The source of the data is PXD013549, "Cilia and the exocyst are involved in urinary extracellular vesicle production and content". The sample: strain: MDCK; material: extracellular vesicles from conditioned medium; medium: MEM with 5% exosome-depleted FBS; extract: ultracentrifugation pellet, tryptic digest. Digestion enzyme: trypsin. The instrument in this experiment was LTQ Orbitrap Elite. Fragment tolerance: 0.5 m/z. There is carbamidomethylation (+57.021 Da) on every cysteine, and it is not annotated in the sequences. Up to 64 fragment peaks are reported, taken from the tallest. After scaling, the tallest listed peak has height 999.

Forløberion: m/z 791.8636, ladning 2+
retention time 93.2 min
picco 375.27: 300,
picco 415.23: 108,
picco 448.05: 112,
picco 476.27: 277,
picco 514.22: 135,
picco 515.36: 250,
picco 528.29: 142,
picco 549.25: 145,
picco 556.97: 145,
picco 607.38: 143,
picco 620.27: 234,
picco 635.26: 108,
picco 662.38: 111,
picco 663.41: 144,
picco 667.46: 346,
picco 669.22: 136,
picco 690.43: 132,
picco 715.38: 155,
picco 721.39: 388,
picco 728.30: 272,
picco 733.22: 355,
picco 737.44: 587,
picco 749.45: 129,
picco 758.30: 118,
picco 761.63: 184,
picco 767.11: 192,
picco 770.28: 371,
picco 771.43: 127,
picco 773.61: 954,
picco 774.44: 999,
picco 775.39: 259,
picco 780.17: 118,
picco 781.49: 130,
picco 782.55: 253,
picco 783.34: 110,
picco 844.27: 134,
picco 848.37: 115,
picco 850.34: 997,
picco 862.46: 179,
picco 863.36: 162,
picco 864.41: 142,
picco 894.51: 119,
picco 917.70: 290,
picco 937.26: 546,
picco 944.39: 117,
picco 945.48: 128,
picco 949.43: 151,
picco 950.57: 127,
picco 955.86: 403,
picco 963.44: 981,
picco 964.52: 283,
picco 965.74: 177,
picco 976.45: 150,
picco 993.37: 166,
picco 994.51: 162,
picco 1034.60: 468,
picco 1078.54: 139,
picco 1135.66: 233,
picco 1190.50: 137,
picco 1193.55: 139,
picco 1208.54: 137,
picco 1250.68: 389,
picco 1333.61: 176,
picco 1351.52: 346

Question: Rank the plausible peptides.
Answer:
* ACTDTALENMTSLR (0.99)

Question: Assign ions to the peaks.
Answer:
y3: 375.27
b4: 448.05
y4: 476.27
b5: 549.25
y5: 607.38
b6: 620.27
b7-H2O: 715.38
y6: 721.39
b7: 733.22
b8-H2O: 844.27
y7: 850.34
b8: 862.46
y8-H2O: 945.48
y8: 963.44
y8 isotope: 964.52
b9: 976.45
y9: 1034.60
y10: 1135.66
b11-H2O: 1190.50
b11: 1208.54
y11: 1250.68
y12: 1351.52